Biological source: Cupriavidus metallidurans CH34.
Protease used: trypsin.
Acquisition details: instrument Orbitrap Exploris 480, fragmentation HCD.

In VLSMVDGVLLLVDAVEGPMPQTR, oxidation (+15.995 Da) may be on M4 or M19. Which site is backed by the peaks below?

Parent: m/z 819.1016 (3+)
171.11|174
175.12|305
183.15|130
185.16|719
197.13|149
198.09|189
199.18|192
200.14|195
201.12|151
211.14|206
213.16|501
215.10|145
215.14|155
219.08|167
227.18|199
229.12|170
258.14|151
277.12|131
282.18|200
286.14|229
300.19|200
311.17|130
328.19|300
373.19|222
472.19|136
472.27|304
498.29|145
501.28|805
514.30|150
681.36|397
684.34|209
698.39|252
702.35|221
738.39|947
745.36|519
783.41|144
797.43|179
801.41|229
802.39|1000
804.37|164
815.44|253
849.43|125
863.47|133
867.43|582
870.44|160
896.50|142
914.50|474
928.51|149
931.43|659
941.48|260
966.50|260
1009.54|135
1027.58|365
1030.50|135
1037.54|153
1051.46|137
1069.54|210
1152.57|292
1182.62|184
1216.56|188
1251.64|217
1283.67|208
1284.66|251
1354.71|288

Checked against y6 at 745.36, y7 at 802.39 and y8 at 931.43: M19 fits, no fit for M4. Localized to M19: VLSMVDGVLLLVDAVEGPM[Oxidation]PQTR.

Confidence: 0.99
Marked peaks:
- y7, 802.39
- y7-CH4SO, 738.39
- y4, 501.28
- a2, 185.16
- y8, 931.43
- y8-CH4SO, 867.43
- y6, 745.36
- b2, 213.16
- b9, 914.50
- y6-CH4SO, 681.36
- b10, 1027.58
- y1, 175.12
- internal-LVD, 328.19
- y11-CH4SO, 1152.57
- y9-CH4SO, 966.50
- internal-VDA, 286.14
- b8, 801.41
- y6²⁺, 373.19
- b7, 702.35
- y12-CH4SO, 1251.64
- y20-H2O²⁺, 1069.54
- b7-H2O, 684.34
- b3-H2O, 282.18
- b3, 300.19
- internal-LL, 227.18
- internal-LL-CO, 199.18
- y11, 1216.56
- internal-AV, 171.11
- internal-VE, 229.12
- internal-SM, 219.08
- y10-CH4SO, 1037.54
- internal-LS, 201.12
- internal-VD, 215.10
- b8-H2O, 783.41
- b9-H2O, 896.50
- y9, 1030.50